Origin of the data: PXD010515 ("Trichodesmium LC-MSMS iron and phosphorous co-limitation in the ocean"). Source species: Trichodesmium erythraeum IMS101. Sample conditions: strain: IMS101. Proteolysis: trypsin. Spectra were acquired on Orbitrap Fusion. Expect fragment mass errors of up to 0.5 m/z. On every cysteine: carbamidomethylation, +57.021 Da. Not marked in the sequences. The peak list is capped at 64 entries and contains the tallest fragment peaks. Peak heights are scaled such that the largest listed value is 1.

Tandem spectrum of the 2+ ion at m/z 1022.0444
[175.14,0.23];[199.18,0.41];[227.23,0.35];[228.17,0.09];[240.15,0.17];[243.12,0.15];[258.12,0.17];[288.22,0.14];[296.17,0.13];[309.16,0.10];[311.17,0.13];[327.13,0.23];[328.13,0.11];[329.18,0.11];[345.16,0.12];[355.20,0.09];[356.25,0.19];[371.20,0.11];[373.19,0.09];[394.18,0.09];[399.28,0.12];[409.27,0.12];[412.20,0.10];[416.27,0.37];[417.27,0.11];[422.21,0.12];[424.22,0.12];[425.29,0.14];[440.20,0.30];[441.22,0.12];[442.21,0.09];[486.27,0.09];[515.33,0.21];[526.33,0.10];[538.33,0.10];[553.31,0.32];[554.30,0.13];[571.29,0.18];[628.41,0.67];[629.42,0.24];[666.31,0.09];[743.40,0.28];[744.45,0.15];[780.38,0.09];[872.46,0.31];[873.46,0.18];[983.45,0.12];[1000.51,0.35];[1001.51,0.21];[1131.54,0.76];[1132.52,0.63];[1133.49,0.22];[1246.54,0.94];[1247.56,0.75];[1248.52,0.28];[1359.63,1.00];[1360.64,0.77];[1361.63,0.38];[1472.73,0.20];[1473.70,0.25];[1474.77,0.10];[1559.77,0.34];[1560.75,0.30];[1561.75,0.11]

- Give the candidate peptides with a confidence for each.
  1. ILEQSILDMQEDLVQLR [0.99]

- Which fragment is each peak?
  y1 175.14, a2 199.18, b2 227.23, y2 288.22, b3 356.25, y3 416.27, y3 isotope 417.27, y4 515.33, b5-H2O 553.31, b5 571.29, y5 628.41, y5 isotope 629.42, b6-H2O 666.31, y6 743.40, y6 isotope 744.45, b7-NH3 780.38, y7 872.46, y7 isotope 873.46, y8-NH3 983.45, y8 1000.51, y8 isotope 1001.51, y9 1131.54, y9 isotope 1132.52, y10 1246.54, y10 isotope 1247.56, y11 1359.63, y11 isotope 1360.64, y12 1472.73, y13 1559.77, y13 isotope 1560.75

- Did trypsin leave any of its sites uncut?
  Missed cleavages: none.

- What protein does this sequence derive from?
  Phage shock protein A, PspA (Tery_4081, Q10XD4), residues 28 to 44.

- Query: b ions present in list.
  b2, b3 and b5.

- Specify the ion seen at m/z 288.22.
  That peak, m/z 288.22, is y2: the last 2 residues (LR), charge 1+.